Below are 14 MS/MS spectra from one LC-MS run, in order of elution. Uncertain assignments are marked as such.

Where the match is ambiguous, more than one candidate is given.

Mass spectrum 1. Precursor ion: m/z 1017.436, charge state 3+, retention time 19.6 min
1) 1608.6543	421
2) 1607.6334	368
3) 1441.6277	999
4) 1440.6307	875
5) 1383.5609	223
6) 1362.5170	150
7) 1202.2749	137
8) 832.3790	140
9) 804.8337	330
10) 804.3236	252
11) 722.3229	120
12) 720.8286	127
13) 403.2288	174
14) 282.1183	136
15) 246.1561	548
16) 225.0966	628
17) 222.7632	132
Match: not identified

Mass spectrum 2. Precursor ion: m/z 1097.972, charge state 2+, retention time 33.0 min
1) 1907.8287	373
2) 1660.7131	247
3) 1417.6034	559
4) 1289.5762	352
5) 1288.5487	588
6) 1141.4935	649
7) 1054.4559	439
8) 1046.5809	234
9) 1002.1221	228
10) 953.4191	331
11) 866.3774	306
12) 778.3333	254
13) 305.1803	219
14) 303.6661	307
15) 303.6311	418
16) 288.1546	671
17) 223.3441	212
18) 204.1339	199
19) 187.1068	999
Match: TK(+58.01)SC(+57.02)SGVEFSTSGSSNTDTGK
Est. probability: 0.75
Peak labels:
1) 1907.8287	373 (y(19))
2) 1660.7131	247 (y(17))
3) 1417.6034	559 (y(14))
4) 1289.5762	352 (n/a)
5) 1288.5487	588 (y(13))
6) 1141.4935	649 (b(10))
7) 1054.4559	439 (b(9))
8) 1046.5809	234 (n/a)
9) 1002.1221	228 (n/a)
10) 953.4191	331 (y(10))
11) 866.3774	306 (y(9))
12) 778.3333	254 (b(7))
13) 305.1803	219 (y(3))
14) 303.6661	307 (n/a)
15) 303.6311	418 (n/a)
16) 288.1546	671 (b(2))
17) 223.3441	212 (n/a)
18) 204.1339	199 (y(2))
19) 187.1068	999 (y(2)-NH3)

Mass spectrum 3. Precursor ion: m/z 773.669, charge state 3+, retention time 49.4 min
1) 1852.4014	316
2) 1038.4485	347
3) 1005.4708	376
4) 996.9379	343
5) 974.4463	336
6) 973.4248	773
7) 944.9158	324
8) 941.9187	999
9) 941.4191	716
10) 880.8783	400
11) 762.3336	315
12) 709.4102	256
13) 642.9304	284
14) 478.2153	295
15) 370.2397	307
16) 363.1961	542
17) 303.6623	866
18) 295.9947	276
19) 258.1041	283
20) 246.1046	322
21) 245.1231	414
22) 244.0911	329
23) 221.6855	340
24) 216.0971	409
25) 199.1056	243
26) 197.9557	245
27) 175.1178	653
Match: TGSQGQC(+57.02)TQ(+0.98)VRVEFM(+15.99)DDTSR
Est. probability: 0.80
Peak labels:
1) 1852.4014	316 (n/a)
2) 1038.4485	347 (n/a)
3) 1005.4708	376 (n/a)
4) 996.9379	343 (n/a)
5) 974.4463	336 (n/a)
6) 973.4248	773 (y(16)^2)
7) 944.9158	324 (y(15)^2)
8) 941.9187	999 (y(16)-CH4SO^2 isotope)
9) 941.4191	716 (y(16)-CH4SO^2)
10) 880.8783	400 (y(14)^2)
11) 762.3336	315 (n/a)
12) 709.4102	256 (n/a)
13) 642.9304	284 (n/a)
14) 478.2153	295 (y(4))
15) 370.2397	307 (n/a)
16) 363.1961	542 (y(3))
17) 303.6623	866 (n/a)
18) 295.9947	276 (n/a)
19) 258.1041	283 (n/a)
20) 246.1046	322 (b(3))
21) 245.1231	414 (y(2)-NH3)
22) 244.0911	329 (n/a)
23) 221.6855	340 (n/a)
24) 216.0971	409 (n/a)
25) 199.1056	243 (n/a)
26) 197.9557	245 (n/a)
27) 175.1178	653 (y(1))

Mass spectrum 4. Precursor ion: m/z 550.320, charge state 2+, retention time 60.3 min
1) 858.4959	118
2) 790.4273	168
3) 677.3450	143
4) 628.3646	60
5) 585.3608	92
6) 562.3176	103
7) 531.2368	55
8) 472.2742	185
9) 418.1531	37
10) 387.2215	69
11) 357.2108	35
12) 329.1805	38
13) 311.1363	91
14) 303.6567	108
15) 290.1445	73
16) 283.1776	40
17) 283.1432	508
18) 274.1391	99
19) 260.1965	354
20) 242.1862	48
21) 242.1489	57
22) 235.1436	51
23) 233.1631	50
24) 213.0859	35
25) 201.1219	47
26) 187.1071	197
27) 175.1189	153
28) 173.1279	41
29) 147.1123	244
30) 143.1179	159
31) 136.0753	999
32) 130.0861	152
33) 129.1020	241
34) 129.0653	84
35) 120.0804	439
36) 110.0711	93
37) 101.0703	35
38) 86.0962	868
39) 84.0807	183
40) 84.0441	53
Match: AGLSK(+58.01)LPDLK
Est. probability: 0.75
Peak labels:
1) 858.4959	118 (y(7))
2) 790.4273	168 (n/a)
3) 677.3450	143 (n/a)
4) 628.3646	60 (b(6))
5) 585.3608	92 (y(5))
6) 562.3176	103 (n/a)
7) 531.2368	55 (n/a)
8) 472.2742	185 (y(4))
9) 418.1531	37 (n/a)
10) 387.2215	69 (LSK(+58.01) internal)
11) 357.2108	35 (y(3)-H2O)
12) 329.1805	38 (b(4))
13) 311.1363	91 (n/a)
14) 303.6567	108 (n/a)
15) 290.1445	73 (n/a)
16) 283.1776	40 (n/a)
17) 283.1432	508 (n/a)
18) 274.1391	99 (n/a)
19) 260.1965	354 (y(2))
20) 242.1862	48 (y(2)-H2O)
21) 242.1489	57 (b(3))
22) 235.1436	51 (n/a)
23) 233.1631	50 (n/a)
24) 213.0859	35 (n/a)
25) 201.1219	47 (n/a)
26) 187.1071	197 (n/a)
27) 175.1189	153 (n/a)
28) 173.1279	41 (n/a)
29) 147.1123	244 (y(1))
30) 143.1179	159 (n/a)
31) 136.0753	999 (n/a)
32) 130.0861	152 (y(1)-NH3)
33) 129.1020	241 (y(1)-H2O)
34) 129.0653	84 (b(2))
35) 120.0804	439 (n/a)
36) 110.0711	93 (n/a)
37) 101.0703	35 (a(2))
38) 86.0962	868 (immonium L/I)
39) 84.0807	183 (immonium K-NH3)
40) 84.0441	53 (n/a)

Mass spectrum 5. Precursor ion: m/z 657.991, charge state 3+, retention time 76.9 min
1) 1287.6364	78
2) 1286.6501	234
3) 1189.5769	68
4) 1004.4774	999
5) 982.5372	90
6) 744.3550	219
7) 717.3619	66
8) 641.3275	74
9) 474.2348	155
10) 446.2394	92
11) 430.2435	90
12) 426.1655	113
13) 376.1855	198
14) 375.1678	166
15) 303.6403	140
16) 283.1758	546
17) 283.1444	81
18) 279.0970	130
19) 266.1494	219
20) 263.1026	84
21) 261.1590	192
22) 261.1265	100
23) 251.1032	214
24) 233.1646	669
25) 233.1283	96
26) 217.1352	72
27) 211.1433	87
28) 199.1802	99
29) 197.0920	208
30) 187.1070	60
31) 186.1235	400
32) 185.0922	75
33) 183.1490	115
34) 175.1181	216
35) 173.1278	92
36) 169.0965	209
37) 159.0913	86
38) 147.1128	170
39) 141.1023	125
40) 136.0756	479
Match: LFDYFPK(+57.02)PYPNSEAAR
Est. probability: 0.90
Peak labels:
1) 1287.6364	78 (n/a)
2) 1286.6501	234 (y(11))
3) 1189.5769	68 (y(10))
4) 1004.4774	999 (y(9))
5) 982.5372	90 (n/a)
6) 744.3550	219 (y(7))
7) 717.3619	66 (y(12)^2)
8) 641.3275	74 (n/a)
9) 474.2348	155 (n/a)
10) 446.2394	92 (y(4))
11) 430.2435	90 (FPK(+57.02) internal)
12) 426.1655	113 (FDY internal)
13) 376.1855	198 (b(3))
14) 375.1678	166 (YPN internal)
15) 303.6403	140 (n/a)
16) 283.1758	546 (PK(+57.02) internal)
17) 283.1444	81 (n/a)
18) 279.0970	130 (DY internal)
19) 266.1494	219 (n/a)
20) 263.1026	84 (FD internal)
21) 261.1590	192 (b(2))
22) 261.1265	100 (n/a)
23) 251.1032	214 (DY-CO internal)
24) 233.1646	669 (a(2))
25) 233.1283	96 (n/a)
26) 217.1352	72 (n/a)
27) 211.1433	87 (n/a)
28) 199.1802	99 (n/a)
29) 197.0920	208 (n/a)
30) 187.1070	60 (n/a)
31) 186.1235	400 (n/a)
32) 185.0922	75 (n/a)
33) 183.1490	115 (n/a)
34) 175.1181	216 (y(1))
35) 173.1278	92 (n/a)
36) 169.0965	209 (n/a)
37) 159.0913	86 (n/a)
38) 147.1128	170 (n/a)
39) 141.1023	125 (n/a)
40) 136.0756	479 (immonium Y)

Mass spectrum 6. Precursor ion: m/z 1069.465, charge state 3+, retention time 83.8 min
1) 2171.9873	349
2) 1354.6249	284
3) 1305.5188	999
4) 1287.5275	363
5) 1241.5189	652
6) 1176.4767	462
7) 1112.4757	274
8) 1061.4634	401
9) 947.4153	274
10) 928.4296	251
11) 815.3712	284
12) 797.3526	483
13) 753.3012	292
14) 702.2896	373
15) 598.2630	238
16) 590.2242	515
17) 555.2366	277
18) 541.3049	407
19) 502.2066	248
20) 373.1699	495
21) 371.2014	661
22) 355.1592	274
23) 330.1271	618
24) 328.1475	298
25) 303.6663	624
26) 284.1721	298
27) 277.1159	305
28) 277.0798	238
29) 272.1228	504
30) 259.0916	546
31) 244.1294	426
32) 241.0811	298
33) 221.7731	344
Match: TAAEAEEILENTN(+0.98)GDDLIEDDEM(+15.99)EGISHK selected as M+1
Est. probability: 0.70
Runners-up: TAAEAEEILEN(+0.98)TNGDDLIEDDEM(+15.99)EGISHK selected as M+1 (confidence 0.15)
Peak labels, assuming the first:
1) 2171.9873	349 (n/a)
2) 1354.6249	284 (n/a)
3) 1305.5188	999 (y(11))
4) 1287.5275	363 (n/a)
5) 1241.5189	652 (y(11)-CH4SO)
6) 1176.4767	462 (y(10))
7) 1112.4757	274 (y(10)-CH4SO)
8) 1061.4634	401 (n/a)
9) 947.4153	274 (n/a)
10) 928.4296	251 (n/a)
11) 815.3712	284 (b(8))
12) 797.3526	483 (n/a)
13) 753.3012	292 (n/a)
14) 702.2896	373 (b(7))
15) 598.2630	238 (n/a)
16) 590.2242	515 (n/a)
17) 555.2366	277 (b(6)-H2O)
18) 541.3049	407 (y(5))
19) 502.2066	248 (n/a)
20) 373.1699	495 (b(4))
21) 371.2014	661 (y(3))
22) 355.1592	274 (b(4)-H2O)
23) 330.1271	618 (EAE internal)
24) 328.1475	298 (n/a)
25) 303.6663	624 (n/a)
26) 284.1721	298 (y(2))
27) 277.1159	305 (n/a)
28) 277.0798	238 (n/a)
29) 272.1228	504 (AAE internal)
30) 259.0916	546 (EE internal)
31) 244.1294	426 (b(3))
32) 241.0811	298 (EE-H2O internal)
33) 221.7731	344 (n/a)

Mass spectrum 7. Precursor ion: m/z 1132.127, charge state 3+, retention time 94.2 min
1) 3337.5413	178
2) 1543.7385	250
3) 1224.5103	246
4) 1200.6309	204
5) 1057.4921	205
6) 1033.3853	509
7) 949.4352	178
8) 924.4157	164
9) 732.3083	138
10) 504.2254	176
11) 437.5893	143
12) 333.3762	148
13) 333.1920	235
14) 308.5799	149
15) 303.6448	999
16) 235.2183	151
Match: MRSEPDDSDPFSFDGPEIM(+15.99)GC(+57.02)TGC(+57.02)QIDWK selected as M+1
Est. probability: 0.55
Peak labels:
1) 3337.5413	178 (n/a)
2) 1543.7385	250 (n/a)
3) 1224.5103	246 (y(10))
4) 1200.6309	204 (n/a)
5) 1057.4921	205 (n/a)
6) 1033.3853	509 (b(9))
7) 949.4352	178 (n/a)
8) 924.4157	164 (n/a)
9) 732.3083	138 (n/a)
10) 504.2254	176 (b(4))
11) 437.5893	143 (n/a)
12) 333.3762	148 (n/a)
13) 333.1920	235 (y(2))
14) 308.5799	149 (n/a)
15) 303.6448	999 (n/a)
16) 235.2183	151 (n/a)

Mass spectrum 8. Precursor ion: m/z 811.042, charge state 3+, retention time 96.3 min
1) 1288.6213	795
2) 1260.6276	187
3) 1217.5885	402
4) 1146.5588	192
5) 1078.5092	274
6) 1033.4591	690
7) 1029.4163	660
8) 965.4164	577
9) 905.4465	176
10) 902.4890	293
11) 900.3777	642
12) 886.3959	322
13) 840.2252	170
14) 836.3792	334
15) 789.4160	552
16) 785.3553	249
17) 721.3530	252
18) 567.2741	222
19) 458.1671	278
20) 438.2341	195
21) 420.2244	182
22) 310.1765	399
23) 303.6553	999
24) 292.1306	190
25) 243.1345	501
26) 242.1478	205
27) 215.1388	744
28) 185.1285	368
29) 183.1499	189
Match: LEEENRDFLAALEDAM(+15.99)EQYK selected as M+1
Est. probability: 0.99
Peak labels:
1) 1288.6213	795 (b(11))
2) 1260.6276	187 (a(11))
3) 1217.5885	402 (b(10))
4) 1146.5588	192 (b(9))
5) 1078.5092	274 (y(9)-CH4SO)
6) 1033.4591	690 (b(8))
7) 1029.4163	660 (y(8))
8) 965.4164	577 (y(8)-CH4SO)
9) 905.4465	176 (n/a)
10) 902.4890	293 (n/a)
11) 900.3777	642 (y(7))
12) 886.3959	322 (b(7))
13) 840.2252	170 (n/a)
14) 836.3792	334 (y(7)-CH4SO)
15) 789.4160	552 (n/a)
16) 785.3553	249 (y(6))
17) 721.3530	252 (y(6)-CH4SO)
18) 567.2741	222 (y(4))
19) 458.1671	278 (n/a)
20) 438.2341	195 (y(3))
21) 420.2244	182 (y(3)-H2O)
22) 310.1765	399 (y(2))
23) 303.6553	999 (n/a)
24) 292.1306	190 (QY internal)
25) 243.1345	501 (b(2))
26) 242.1478	205 (n/a)
27) 215.1388	744 (a(2))
28) 185.1285	368 (LA internal)
29) 183.1499	189 (n/a)

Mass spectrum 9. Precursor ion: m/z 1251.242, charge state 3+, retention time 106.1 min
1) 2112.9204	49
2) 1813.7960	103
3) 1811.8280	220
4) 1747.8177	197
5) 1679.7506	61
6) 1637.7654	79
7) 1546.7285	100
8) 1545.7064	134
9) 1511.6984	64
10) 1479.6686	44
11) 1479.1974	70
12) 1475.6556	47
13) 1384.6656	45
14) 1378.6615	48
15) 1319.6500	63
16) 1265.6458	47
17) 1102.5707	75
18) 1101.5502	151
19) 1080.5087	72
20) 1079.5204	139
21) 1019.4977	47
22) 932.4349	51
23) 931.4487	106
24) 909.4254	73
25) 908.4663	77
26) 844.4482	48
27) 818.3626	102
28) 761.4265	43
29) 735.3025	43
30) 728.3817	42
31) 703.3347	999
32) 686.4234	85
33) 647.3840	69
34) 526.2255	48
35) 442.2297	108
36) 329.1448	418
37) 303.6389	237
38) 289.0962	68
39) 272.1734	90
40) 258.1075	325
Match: DAAAIC(+57.02)QPSAGVHIVM(+15.99)PGYYSPESMGLLDPATSDGR selected as M+2
Est. probability: 0.80
Peak labels:
1) 2112.9204	49 (y(20))
2) 1813.7960	103 (n/a)
3) 1811.8280	220 (n/a)
4) 1747.8177	197 (n/a)
5) 1679.7506	61 (n/a)
6) 1637.7654	79 (b(16))
7) 1546.7285	100 (n/a)
8) 1545.7064	134 (y(15))
9) 1511.6984	64 (n/a)
10) 1479.6686	44 (n/a)
11) 1479.1974	70 (n/a)
12) 1475.6556	47 (n/a)
13) 1384.6656	45 (n/a)
14) 1378.6615	48 (n/a)
15) 1319.6500	63 (n/a)
16) 1265.6458	47 (n/a)
17) 1102.5707	75 (n/a)
18) 1101.5502	151 (y(11))
19) 1080.5087	72 (n/a)
20) 1079.5204	139 (n/a)
21) 1019.4977	47 (n/a)
22) 932.4349	51 (n/a)
23) 931.4487	106 (y(9))
24) 909.4254	73 (n/a)
25) 908.4663	77 (n/a)
26) 844.4482	48 (n/a)
27) 818.3626	102 (y(8))
28) 761.4265	43 (n/a)
29) 735.3025	43 (n/a)
30) 728.3817	42 (n/a)
31) 703.3347	999 (y(7))
32) 686.4234	85 (n/a)
33) 647.3840	69 (n/a)
34) 526.2255	48 (n/a)
35) 442.2297	108 (b(5))
36) 329.1448	418 (b(4))
37) 303.6389	237 (n/a)
38) 289.0962	68 (C(+57.02)Q internal)
39) 272.1734	90 (n/a)
40) 258.1075	325 (b(3))

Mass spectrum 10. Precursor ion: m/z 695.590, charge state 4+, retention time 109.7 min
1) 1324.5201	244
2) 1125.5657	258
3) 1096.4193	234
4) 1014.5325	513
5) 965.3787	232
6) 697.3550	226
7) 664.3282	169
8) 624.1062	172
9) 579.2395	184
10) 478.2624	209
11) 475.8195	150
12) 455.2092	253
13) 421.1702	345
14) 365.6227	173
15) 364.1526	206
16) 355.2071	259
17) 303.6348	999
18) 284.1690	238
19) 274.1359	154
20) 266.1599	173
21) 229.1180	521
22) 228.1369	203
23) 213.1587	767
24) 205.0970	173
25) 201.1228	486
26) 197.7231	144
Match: LVVEMGGRC(+57.02)EFEEVQGFLDQVAHK selected as M+2
Est. probability: 0.60
Peak labels:
1) 1324.5201	244 (n/a)
2) 1125.5657	258 (y(10)-NH3)
3) 1096.4193	234 (n/a)
4) 1014.5325	513 (y(9))
5) 965.3787	232 (n/a)
6) 697.3550	226 (y(6))
7) 664.3282	169 (n/a)
8) 624.1062	172 (n/a)
9) 579.2395	184 (n/a)
10) 478.2624	209 (n/a)
11) 475.8195	150 (n/a)
12) 455.2092	253 (n/a)
13) 421.1702	345 (n/a)
14) 365.6227	173 (n/a)
15) 364.1526	206 (n/a)
16) 355.2071	259 (y(3))
17) 303.6348	999 (n/a)
18) 284.1690	238 (y(2))
19) 274.1359	154 (n/a)
20) 266.1599	173 (y(2)-H2O)
21) 229.1180	521 (n/a)
22) 228.1369	203 (n/a)
23) 213.1587	767 (b(2))
24) 205.0970	173 (n/a)
25) 201.1228	486 (n/a)
26) 197.7231	144 (n/a)

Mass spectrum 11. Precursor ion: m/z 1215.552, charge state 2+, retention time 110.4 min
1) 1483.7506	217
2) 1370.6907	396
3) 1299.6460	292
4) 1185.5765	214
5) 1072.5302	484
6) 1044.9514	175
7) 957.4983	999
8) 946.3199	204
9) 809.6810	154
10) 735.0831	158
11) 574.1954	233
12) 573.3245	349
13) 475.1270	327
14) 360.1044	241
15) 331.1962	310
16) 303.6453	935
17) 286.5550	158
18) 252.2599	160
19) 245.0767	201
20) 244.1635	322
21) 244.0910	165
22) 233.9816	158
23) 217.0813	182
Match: DEDDVDQELANIDPTWIESPK selected as M+1
Est. probability: 0.99
Peak labels:
1) 1483.7506	217 (y(13))
2) 1370.6907	396 (y(12))
3) 1299.6460	292 (y(11))
4) 1185.5765	214 (n/a)
5) 1072.5302	484 (y(9))
6) 1044.9514	175 (n/a)
7) 957.4983	999 (y(8))
8) 946.3199	204 (b(8))
9) 809.6810	154 (n/a)
10) 735.0831	158 (n/a)
11) 574.1954	233 (b(5))
12) 573.3245	349 (y(5))
13) 475.1270	327 (b(4))
14) 360.1044	241 (b(3))
15) 331.1962	310 (y(3))
16) 303.6453	935 (n/a)
17) 286.5550	158 (n/a)
18) 252.2599	160 (n/a)
19) 245.0767	201 (b(2))
20) 244.1635	322 (y(2))
21) 244.0910	165 (DQ internal)
22) 233.9816	158 (n/a)
23) 217.0813	182 (a(2))

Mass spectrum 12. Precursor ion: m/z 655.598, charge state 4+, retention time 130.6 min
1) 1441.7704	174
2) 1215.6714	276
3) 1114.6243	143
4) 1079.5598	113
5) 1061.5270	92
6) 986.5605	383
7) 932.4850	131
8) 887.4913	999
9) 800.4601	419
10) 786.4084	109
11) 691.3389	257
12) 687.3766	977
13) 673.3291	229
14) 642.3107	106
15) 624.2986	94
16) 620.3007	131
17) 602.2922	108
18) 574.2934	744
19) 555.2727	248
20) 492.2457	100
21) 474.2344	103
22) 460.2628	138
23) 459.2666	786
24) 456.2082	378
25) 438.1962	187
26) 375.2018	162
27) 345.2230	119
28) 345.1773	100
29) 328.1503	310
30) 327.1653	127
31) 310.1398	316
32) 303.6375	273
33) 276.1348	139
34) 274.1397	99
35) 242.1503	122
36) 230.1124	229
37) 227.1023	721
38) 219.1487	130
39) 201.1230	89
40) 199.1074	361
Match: TATFAQALQFVPETQVSLLDNGLR
Est. probability: 0.95
Peak labels:
1) 1441.7704	174 (y(13))
2) 1215.6714	276 (y(11))
3) 1114.6243	143 (y(10))
4) 1079.5598	113 (b(10))
5) 1061.5270	92 (b(10)-H2O)
6) 986.5605	383 (y(9))
7) 932.4850	131 (b(9))
8) 887.4913	999 (y(8))
9) 800.4601	419 (y(7))
10) 786.4084	109 (b(8)-H2O)
11) 691.3389	257 (b(7))
12) 687.3766	977 (y(6))
13) 673.3291	229 (b(7)-H2O)
14) 642.3107	106 (PETQVS internal)
15) 624.2986	94 (n/a)
16) 620.3007	131 (b(6))
17) 602.2922	108 (b(6)-H2O)
18) 574.2934	744 (y(5))
19) 555.2727	248 (PETQV internal)
20) 492.2457	100 (b(5))
21) 474.2344	103 (b(5)-H2O)
22) 460.2628	138 (n/a)
23) 459.2666	786 (y(4))
24) 456.2082	378 (PETQ internal)
25) 438.1962	187 (n/a)
26) 375.2018	162 (QFV internal)
27) 345.2230	119 (y(3))
28) 345.1773	100 (n/a)
29) 328.1503	310 (PET internal)
30) 327.1653	127 (n/a)
31) 310.1398	316 (PET-H2O internal)
32) 303.6375	273 (n/a)
33) 276.1348	139 (QF internal)
34) 274.1397	99 (b(3))
35) 242.1503	122 (LQ internal)
36) 230.1124	229 (TQ internal)
37) 227.1023	721 (PE internal)
38) 219.1487	130 (n/a)
39) 201.1230	89 (SL internal)
40) 199.1074	361 (PE-CO internal)

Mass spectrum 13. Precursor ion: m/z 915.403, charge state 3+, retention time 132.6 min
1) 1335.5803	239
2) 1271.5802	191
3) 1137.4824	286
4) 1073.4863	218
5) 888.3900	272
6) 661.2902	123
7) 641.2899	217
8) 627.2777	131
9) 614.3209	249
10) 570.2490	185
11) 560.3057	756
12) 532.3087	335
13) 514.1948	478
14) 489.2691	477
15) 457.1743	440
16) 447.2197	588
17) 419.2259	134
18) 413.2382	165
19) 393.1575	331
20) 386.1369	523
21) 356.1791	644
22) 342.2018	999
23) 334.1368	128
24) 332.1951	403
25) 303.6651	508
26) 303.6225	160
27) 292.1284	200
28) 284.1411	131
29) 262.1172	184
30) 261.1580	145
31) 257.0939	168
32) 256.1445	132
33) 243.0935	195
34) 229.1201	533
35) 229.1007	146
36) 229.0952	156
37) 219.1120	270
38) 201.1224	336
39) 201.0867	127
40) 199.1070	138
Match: C(+39.99)LEAGINFMVYQPTPWEAASDSM(+15.99)K
Est. probability: 0.35
Peak labels:
1) 1335.5803	239 (y(12))
2) 1271.5802	191 (y(12)-CH4SO)
3) 1137.4824	286 (y(10))
4) 1073.4863	218 (y(10)-CH4SO)
5) 888.3900	272 (b(8))
6) 661.2902	123 (n/a)
7) 641.2899	217 (n/a)
8) 627.2777	131 (b(6))
9) 614.3209	249 (n/a)
10) 570.2490	185 (n/a)
11) 560.3057	756 (n/a)
12) 532.3087	335 (n/a)
13) 514.1948	478 (b(5))
14) 489.2691	477 (n/a)
15) 457.1743	440 (b(4))
16) 447.2197	588 (n/a)
17) 419.2259	134 (n/a)
18) 413.2382	165 (n/a)
19) 393.1575	331 (NFM internal)
20) 386.1369	523 (b(3))
21) 356.1791	644 (n/a)
22) 342.2018	999 (n/a)
23) 334.1368	128 (n/a)
24) 332.1951	403 (n/a)
25) 303.6651	508 (n/a)
26) 303.6225	160 (n/a)
27) 292.1284	200 (n/a)
28) 284.1411	131 (n/a)
29) 262.1172	184 (n/a)
30) 261.1580	145 (n/a)
31) 257.0939	168 (b(2))
32) 256.1445	132 (n/a)
33) 243.0935	195 (n/a)
34) 229.1201	533 (n/a)
35) 229.1007	146 (a(2))
36) 229.0952	156 (n/a)
37) 219.1120	270 (n/a)
38) 201.1224	336 (n/a)
39) 201.0867	127 (n/a)
40) 199.1070	138 (n/a)

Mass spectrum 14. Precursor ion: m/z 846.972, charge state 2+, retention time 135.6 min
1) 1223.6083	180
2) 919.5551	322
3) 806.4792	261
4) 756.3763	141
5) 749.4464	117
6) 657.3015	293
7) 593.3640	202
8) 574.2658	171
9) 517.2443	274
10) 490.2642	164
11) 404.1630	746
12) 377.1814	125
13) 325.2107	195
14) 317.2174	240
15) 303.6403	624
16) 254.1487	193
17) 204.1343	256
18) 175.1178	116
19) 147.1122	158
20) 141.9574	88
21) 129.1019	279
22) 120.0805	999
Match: C(+39.99)IFLGTVLGGVYILGK
Est. probability: 0.70
Peak labels:
1) 1223.6083	180 (n/a)
2) 919.5551	322 (y(9))
3) 806.4792	261 (y(8))
4) 756.3763	141 (b(7)-H2O)
5) 749.4464	117 (y(7))
6) 657.3015	293 (b(6)-H2O)
7) 593.3640	202 (y(5))
8) 574.2658	171 (b(5))
9) 517.2443	274 (b(4))
10) 490.2642	164 (n/a)
11) 404.1630	746 (b(3))
12) 377.1814	125 (GGVY internal)
13) 325.2107	195 (n/a)
14) 317.2174	240 (y(3))
15) 303.6403	624 (n/a)
16) 254.1487	193 (n/a)
17) 204.1343	256 (y(2))
18) 175.1178	116 (n/a)
19) 147.1122	158 (y(1))
20) 141.9574	88 (n/a)
21) 129.1019	279 (y(1)-H2O)
22) 120.0805	999 (immonium F)

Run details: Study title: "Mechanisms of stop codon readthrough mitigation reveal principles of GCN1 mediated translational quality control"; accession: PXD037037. Organisms in this study: Caenorhabditis elegans and Homo sapiens. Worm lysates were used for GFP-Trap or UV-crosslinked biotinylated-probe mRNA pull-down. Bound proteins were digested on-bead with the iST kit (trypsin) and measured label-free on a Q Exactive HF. Enzyme: trypsin. These are HCD spectra acquired on Q Exactive HF.